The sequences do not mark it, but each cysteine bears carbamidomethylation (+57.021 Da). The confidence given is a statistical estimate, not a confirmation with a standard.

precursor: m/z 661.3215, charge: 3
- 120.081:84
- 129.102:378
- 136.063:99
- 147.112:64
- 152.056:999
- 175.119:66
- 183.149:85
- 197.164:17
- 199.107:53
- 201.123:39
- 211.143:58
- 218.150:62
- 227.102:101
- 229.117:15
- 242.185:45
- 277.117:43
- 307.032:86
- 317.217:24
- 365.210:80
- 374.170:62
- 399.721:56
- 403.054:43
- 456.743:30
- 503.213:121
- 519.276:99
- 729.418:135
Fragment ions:
147.112 → y1 +K
218.150 → y2 +A
317.217 → y3 +V
519.276 → y5 +SD
729.418 → y7 +PL
365.210 → y7^2
242.185 → b2 +KI
129.102 → y1-H2O
201.123 → y2-NH3
399.721 → y8-H3PO4^2
456.743 → y9-H3PO4^2
374.170 → int(PEF)
503.213 → int(PEFE)
120.081 → Imm-F
Peptide: KIPEFEVENS[Phospho]PLSDVAK [firm, 99%]
PTMs: phosphorylation on S10
Matched intensity: 43%
Bonds covered: 6 of 16
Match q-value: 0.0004
Source protein: HAUS augmin-like complex subunit 6 (HAUS6, Q7Z4H7)
Location: 498-514
Taxon: Homo sapiens
Measured neutral mass: 1980.943 Da
Stretches of unproven order: K1-I2, P3-S10, P11-L12, S13-D14

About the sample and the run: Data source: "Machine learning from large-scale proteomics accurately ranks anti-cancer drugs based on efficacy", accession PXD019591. The sample was sourced from Homo sapiens. Digestion protease: trypsin. MS instrument: Q Exactive Plus.